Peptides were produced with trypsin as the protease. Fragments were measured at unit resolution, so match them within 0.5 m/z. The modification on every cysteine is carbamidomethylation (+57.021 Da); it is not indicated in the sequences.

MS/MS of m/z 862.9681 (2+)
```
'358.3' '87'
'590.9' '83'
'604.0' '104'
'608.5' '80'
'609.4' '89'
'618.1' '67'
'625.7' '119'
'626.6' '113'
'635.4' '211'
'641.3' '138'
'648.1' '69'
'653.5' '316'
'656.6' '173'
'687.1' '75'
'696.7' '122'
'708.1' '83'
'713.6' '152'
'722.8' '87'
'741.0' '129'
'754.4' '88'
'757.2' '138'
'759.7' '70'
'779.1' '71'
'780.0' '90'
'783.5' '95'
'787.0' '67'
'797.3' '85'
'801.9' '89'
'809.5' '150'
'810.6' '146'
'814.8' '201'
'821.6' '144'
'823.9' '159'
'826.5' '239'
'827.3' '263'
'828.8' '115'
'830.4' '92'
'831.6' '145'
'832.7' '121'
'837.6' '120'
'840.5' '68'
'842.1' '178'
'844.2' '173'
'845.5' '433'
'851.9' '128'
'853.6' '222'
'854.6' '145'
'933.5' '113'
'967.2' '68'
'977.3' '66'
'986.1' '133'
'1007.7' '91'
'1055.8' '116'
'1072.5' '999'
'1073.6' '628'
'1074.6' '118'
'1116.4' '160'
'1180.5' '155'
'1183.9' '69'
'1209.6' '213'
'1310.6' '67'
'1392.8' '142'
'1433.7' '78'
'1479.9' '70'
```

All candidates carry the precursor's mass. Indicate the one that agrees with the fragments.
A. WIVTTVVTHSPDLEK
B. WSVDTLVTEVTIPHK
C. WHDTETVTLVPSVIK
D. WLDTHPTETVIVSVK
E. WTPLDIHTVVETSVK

Best fit: D
Number of matched b and y ions: 1 for A, 2 for B, 0 for C, 10 for D and 3 for E.

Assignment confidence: firm
Fragment annotation:
y10 1072.5
y11 1209.6
y12 1310.6
y13++ 713.6
b5 653.5
b10 1180.5
b10++ 590.9
b12 1392.8
b13 1479.9
b5-H2O 635.4
y10 isotope 1073.6